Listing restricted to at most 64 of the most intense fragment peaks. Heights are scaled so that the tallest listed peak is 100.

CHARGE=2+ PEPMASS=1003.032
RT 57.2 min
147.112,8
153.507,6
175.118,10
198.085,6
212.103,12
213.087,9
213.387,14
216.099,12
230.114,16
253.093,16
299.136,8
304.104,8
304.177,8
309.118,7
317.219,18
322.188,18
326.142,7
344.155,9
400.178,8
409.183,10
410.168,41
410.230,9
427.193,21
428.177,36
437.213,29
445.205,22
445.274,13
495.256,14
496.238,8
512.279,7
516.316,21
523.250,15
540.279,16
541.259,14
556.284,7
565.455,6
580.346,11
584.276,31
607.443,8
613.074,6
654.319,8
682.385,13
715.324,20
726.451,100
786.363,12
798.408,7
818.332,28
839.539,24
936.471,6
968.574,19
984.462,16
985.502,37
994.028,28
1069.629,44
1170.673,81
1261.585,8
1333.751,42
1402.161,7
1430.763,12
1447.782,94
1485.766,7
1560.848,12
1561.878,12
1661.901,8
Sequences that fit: {"QTNTINYTTELPLAQGIK": "99%"}
Mods: none; Calculated mass: 2004.0528 Da; Share of listed intensity explained: 61%; Backbone bonds with an ion: 14 of 17; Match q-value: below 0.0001; Residues whose order the peaks leave open: Q1-T2, P12-L13, G16-I17
Marked peaks:
147.112,8 <y1>
153.507,6 <?>
175.118,10 <?>
198.085,6 <?>
212.103,12 <b2-H2O>
213.087,9 <b2-NH3>
213.387,14 <?>
216.099,12 <internal-TN>
230.114,16 <b2>
253.093,16 <?>
299.136,8 <?>
304.104,8 <?>
304.177,8 <?>
309.118,7 <?>
317.219,18 <y3>
322.188,18 <?>
326.142,7 <b3-H2O>
344.155,9 <b3>
400.178,8 <?>
409.183,10 <?>
410.168,41 <?>
410.230,9 <?>
427.193,21 <b4-H2O>
428.177,36 <b4-NH3>
437.213,29 <?>
445.205,22 <b4>
445.274,13 <y4>
495.256,14 <?>
496.238,8 <?>
512.279,7 <?>
516.316,21 <y5>
523.250,15 <?>
540.279,16 <b5-H2O>
541.259,14 <b5-NH3>
556.284,7 <?>
565.455,6 <?>
580.346,11 <internal-PLAQGI>
584.276,31 <?>
607.443,8 <?>
613.074,6 <?>
654.319,8 <b6-H2O>
682.385,13 <?>
715.324,20 <?>
726.451,100 <y7>
786.363,12 <?>
798.408,7 <?>
818.332,28 <?>
839.539,24 <y8>
936.471,6 <?>
968.574,19 <y9>
984.462,16 <?>
985.502,37 <?>
994.028,28 <precursor-H2O²⁺>
1069.629,44 <y10>
1170.673,81 <y11>
1261.585,8 <b11-H2O>
1333.751,42 <y12>
1402.161,7 <?>
1430.763,12 <y13-NH3>
1447.782,94 <y13>
1485.766,7 <?>
1560.848,12 <y14>
1561.878,12 <?>
1661.901,8 <y15>

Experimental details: Organism of origin: Maribacter sp. MAR_2009_72. Sample details: strain: MAR_2009_72 (DSM 29384); material: cells; medium: HaHa_100V with 0.3 g/L casamino acids; treatment: galactose; dose: 2 g/L; time: harvest at OD600 0.25. Digested with trypsin. Mass spectrometer: Q Exactive HF. Fragmentation method: HCD.